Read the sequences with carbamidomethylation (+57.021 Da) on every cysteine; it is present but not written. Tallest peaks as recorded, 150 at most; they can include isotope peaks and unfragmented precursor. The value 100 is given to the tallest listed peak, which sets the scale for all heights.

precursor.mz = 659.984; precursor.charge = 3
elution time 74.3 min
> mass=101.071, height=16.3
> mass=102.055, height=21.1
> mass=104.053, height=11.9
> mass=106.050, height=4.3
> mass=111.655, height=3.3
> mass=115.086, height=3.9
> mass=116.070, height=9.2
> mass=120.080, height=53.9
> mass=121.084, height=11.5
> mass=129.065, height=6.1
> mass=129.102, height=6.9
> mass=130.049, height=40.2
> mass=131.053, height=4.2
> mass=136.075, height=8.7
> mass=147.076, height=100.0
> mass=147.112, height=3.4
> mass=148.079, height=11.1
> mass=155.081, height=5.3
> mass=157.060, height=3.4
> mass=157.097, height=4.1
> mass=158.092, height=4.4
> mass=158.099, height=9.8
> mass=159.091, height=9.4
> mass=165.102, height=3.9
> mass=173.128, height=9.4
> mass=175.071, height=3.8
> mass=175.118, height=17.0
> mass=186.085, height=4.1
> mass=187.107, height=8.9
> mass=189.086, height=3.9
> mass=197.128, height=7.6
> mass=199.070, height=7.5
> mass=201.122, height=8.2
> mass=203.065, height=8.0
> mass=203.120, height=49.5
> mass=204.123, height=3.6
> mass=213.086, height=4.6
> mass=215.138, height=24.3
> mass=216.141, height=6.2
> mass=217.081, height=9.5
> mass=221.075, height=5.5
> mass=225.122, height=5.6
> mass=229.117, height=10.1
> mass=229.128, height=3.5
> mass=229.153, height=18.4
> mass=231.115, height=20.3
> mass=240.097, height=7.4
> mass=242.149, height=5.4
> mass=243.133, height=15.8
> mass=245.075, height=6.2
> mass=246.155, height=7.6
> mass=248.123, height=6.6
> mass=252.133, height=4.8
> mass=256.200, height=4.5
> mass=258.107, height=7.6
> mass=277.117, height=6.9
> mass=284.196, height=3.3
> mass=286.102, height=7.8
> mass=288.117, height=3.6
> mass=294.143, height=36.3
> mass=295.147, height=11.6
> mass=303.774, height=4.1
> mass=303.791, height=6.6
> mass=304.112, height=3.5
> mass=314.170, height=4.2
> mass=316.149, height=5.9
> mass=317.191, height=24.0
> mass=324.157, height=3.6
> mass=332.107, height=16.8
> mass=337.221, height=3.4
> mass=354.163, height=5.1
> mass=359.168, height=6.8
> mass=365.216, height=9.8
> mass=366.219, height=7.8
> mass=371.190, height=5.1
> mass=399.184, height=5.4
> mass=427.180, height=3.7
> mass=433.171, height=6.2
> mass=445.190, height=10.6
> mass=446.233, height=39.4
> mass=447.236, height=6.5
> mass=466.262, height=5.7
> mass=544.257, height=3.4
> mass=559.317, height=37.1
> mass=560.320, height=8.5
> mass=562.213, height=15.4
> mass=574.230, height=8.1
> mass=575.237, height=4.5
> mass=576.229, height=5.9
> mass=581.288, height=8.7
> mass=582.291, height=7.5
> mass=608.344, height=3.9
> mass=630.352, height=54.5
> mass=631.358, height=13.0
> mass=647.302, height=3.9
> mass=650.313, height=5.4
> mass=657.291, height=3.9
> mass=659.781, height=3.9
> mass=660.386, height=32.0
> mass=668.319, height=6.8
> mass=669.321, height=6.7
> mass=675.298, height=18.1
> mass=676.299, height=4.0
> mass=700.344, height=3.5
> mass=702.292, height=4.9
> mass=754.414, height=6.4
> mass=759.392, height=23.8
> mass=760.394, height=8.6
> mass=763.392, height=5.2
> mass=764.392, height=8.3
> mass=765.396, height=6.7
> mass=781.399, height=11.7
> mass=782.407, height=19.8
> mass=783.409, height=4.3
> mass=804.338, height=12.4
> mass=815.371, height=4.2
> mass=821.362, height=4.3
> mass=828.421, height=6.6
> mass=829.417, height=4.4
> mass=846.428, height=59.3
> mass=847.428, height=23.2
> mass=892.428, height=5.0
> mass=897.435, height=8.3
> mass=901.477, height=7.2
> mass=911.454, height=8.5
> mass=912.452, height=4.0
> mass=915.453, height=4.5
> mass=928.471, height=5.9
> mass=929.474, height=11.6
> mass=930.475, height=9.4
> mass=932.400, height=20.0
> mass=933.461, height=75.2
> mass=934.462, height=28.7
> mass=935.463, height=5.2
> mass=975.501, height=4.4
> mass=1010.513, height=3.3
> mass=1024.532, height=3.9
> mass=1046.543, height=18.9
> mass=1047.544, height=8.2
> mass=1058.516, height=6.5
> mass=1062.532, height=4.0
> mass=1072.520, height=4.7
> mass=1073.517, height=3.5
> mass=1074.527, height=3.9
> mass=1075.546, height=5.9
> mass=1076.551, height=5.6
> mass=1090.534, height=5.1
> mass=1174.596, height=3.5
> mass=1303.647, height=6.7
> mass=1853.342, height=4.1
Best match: MVSDELEQLSSEALEAAR
Confidence in the match: 99%
Next best: nothing close
Mods: none
Molecular formula: C81H136N22O33S
Marked peaks: 101.071 (immonium Q); 102.055 (immonium E); 104.053 (immonium M); 147.076 (internal SS-CO); 148.079 (internal SS-CO isotope); 157.060 (internal SS-H2O); 158.092 (y1-NH3); 173.128 (internal LS-CO); 175.071 (internal SS); 175.118 (y1); 187.107 (internal VS); 189.086 (internal SE-CO); 199.070 (internal SE-H2O); 201.122 (internal LS); 203.065 (internal SD); 203.120 (a2); 204.123 (a2 isotope); 215.138 (internal EL-CO); 216.141 (internal EL-CO isotope); 217.081 (internal SE); 225.122 (internal EL-H2O); 229.128 (y2-NH3); 231.115 (b2); 240.097 (internal EQ-H2O); 242.149 (internal QL); 243.133 (internal EL); 245.075 (internal DE); 246.155 (y2); 258.107 (internal EQ); 286.102 (internal SSE-H2O); 288.117 (internal SEA); 304.112 (internal SSE); 314.170 (internal EAL); 317.191 (y3); 332.107 (internal SDE); 371.190 (internal LEQ); 433.171 (b4); 445.190 (internal SDEL); 446.233 (y4); 447.236 (y4 isotope); 559.317 (y5); 560.320 (y5 isotope); 562.213 (b5); 630.352 (y6); 631.358 (y6 isotope); 647.302 (a6); 657.291 (b6-H2O); 675.298 (b6); 676.299 (b6 isotope); 759.392 (y7); 760.394 (y7 isotope); 804.338 (b7); 828.421 (y8-H2O); 829.417 (y8-H2O isotope); 846.428 (y8); 847.428 (y8 isotope); 915.453 (y9-H2O); 932.400 (b8); 933.461 (y9); 934.462 (y9 isotope); 935.463 (y9 2nd isotope); 1046.543 (y10); 1047.544 (y10 isotope); 1174.596 (y11); 1303.647 (y12)

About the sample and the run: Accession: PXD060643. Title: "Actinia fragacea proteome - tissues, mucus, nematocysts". Organism(s): Actinia fragacea. Experimental condition: extract: SDT buffer protein extract, trypsin digest. Enzyme: trypsin. Fragmentation by HCD; spectra measured on Q Exactive HF.